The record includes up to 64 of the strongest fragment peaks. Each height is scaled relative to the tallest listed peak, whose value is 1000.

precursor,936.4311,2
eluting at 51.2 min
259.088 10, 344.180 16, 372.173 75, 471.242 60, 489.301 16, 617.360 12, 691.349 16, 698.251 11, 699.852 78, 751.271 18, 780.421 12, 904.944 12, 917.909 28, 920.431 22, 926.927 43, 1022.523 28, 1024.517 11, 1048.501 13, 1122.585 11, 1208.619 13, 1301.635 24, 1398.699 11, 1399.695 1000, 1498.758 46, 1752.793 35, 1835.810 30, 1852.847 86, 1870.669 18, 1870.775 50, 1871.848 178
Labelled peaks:
489.30,y4
617.36,y5
780.42,y6
1022.52,y8
1208.62,y10
751.27,b6
1752.79,y14-H2O
1871.85,p
Sequences that fit:
1. TWNDM(ox)SVNQYQQTLK (0.90)
PTMs: oxidation on M5; Theoretical neutral mass: 1870.8520 Da; Error: -2.3 ppm; Share of listed intensity explained: 16%; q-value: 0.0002; From protein: DBH-like monooxygenase protein 2 homolog (LOC113120504, A0A6P6RLI1); Protein positions: 503-517; Residues the ladder does not order: T1-M5, N8-Q9, Q12-K15

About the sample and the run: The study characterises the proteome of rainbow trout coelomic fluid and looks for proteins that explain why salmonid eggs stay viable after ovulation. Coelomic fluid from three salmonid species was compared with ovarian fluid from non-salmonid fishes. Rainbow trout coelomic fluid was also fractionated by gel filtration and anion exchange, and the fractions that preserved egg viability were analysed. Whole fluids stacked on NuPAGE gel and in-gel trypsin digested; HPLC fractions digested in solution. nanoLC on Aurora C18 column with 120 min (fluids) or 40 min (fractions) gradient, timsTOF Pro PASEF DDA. The digesting enzyme was trypsin. Mass spectrometer used: timsTOF Pro.